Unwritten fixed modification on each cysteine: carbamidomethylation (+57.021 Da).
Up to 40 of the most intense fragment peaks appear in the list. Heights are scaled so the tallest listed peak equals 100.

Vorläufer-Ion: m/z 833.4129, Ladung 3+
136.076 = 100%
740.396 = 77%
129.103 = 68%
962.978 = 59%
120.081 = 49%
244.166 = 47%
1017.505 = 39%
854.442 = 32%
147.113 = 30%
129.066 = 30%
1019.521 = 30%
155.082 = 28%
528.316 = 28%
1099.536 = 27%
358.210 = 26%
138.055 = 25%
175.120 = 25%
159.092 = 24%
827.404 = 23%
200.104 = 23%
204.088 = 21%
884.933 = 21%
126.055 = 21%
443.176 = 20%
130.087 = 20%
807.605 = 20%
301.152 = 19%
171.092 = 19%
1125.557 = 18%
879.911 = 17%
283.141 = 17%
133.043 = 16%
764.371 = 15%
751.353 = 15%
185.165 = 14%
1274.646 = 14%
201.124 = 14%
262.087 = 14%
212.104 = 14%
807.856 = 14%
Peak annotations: imm Y = 136.076; y7 = 740.396; y1-H2O = 129.103; y18²⁺ = 962.978; y2 = 244.166; y9 = 1017.505; y8 = 854.442; y1 = 147.113; b2 = 129.066; y19²⁺ = 1019.521; y5 = 528.316; y20²⁺ = 1099.536; y3 = 358.210; parent-H2O³⁺ = 827.404; b3 = 200.104; y16²⁺ = 884.933; b5-H2O = 443.176; y1-NH3 = 130.087; b4 = 301.152; b17²⁺ = 879.911; b4-H2O = 283.141; imm C(cam) = 133.043; y12 = 1274.646; SI internal = 201.124; TC internal = 262.087; NP internal = 212.104
Candidate peptides: {"AGATCIGVIEHDGSIYNPDGINPK": "99%"}
Mods: only the fixed ones
Chemical formula: C107H168N30O37S
Monoisotopic mass: 2497.1907 Da
Explained intensity: 73%
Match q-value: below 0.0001
Source protein: glutamate dehydrogenase [NAD(P)(+)] (692939, Q2F5R4)
Location: 319-342
Order taken from the database: A1-G2, G7-V8, I9-D12, G13-I15, P18-D19, G20-I21

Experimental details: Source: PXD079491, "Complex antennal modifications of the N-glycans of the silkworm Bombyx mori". The sample material stems from Bombyx mori. Sample details: extract: HILIC glycopeptide enrichment, trypsin in-solution digest. Enzymatic digestion was performed using trypsin. Acquisition details: instrument Q Exactive HF, fragmentation HCD.